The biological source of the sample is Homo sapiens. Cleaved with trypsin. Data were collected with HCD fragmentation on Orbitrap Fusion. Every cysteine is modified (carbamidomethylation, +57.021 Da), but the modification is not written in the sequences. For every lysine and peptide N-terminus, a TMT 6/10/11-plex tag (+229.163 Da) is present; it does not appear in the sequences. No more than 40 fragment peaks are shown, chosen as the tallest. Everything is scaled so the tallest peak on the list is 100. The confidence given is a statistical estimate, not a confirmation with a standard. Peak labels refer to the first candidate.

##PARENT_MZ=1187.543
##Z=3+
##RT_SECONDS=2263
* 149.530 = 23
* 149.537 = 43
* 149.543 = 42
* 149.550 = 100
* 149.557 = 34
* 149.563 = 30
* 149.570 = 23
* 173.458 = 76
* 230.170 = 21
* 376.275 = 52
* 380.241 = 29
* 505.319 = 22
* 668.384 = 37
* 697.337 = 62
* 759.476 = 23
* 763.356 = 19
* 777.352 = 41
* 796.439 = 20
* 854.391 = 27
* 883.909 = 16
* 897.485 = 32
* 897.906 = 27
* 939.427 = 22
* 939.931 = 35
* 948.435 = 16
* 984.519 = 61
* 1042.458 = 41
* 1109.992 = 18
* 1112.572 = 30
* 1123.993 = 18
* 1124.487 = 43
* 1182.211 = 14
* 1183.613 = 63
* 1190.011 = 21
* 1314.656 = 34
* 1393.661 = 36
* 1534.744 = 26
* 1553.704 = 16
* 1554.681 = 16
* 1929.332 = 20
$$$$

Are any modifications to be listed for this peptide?
No, none to report.

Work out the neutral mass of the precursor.
From (m/z − 1.00728) × 3 we get 3559.607 Da.

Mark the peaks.
230.170 → whole tag
376.275 → y1
380.241 → b3++
505.319 → y2
668.384 → y3
697.337 → b8++
759.476 → b3
777.352 → b9++
796.439 → y4
854.391 → b11++
883.909 → y13++
897.485 → y5
897.906 → b12++
939.427 → b13-H2O++
939.931 → b13-H2O++ iso1
948.435 → b13++
984.519 → y6
1042.458 → b15++
1112.572 → y7
1123.993 → b16++
1124.487 → b16++ iso1
1183.613 → y8
1314.656 → y9
1393.661 → b8
1534.744 → y11
1553.704 → b9

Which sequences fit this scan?
GKDTCEEDCPGSTMGYMAQSTQYEK
ID confidence: 99%

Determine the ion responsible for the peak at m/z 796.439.
Peak m/z 796.439 -> y4: the last 4 residues (QYEK), charge 1+.

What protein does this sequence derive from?
A-kinase anchor protein 4 (AKAP4, Q5JQC9), residues 562 to 586.

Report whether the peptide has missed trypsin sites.
n = 1; after K2.

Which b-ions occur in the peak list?
b3, b8, b9, b11, b12, b13, b15 and b16.